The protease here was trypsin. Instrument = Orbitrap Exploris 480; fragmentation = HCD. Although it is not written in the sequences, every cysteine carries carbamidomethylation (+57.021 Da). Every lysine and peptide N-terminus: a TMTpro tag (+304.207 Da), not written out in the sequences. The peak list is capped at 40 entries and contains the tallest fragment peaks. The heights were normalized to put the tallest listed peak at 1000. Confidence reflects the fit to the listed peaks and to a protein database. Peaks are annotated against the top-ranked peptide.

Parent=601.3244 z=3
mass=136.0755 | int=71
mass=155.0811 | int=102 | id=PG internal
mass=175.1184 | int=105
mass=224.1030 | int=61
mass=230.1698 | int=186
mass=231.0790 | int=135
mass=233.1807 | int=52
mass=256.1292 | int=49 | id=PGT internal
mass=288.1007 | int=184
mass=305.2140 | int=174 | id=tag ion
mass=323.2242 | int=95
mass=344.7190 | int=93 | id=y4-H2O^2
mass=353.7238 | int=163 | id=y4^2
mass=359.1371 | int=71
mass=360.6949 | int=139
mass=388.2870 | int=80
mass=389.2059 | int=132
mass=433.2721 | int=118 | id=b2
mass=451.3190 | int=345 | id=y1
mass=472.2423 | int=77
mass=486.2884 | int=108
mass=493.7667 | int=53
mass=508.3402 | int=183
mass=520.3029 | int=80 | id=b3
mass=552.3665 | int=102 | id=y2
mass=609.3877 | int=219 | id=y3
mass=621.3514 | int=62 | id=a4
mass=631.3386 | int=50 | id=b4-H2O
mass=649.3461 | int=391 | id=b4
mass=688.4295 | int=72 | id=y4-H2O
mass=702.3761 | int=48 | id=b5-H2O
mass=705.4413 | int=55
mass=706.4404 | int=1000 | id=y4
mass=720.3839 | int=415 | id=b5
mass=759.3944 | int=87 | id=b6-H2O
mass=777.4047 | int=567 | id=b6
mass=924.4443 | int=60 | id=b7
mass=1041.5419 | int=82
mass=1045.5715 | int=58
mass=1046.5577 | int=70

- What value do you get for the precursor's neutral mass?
  1800.951 Da, i.e. (m/z − 1.00728) × 3.

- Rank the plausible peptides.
  GASQ[Deamidated]AGM[Oxidation]TAPGTK
Certainty: 99%
Runners-up: n/a

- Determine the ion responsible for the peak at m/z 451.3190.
  mz=451.3190; ion=y1; description=the last residue (K), charge 1+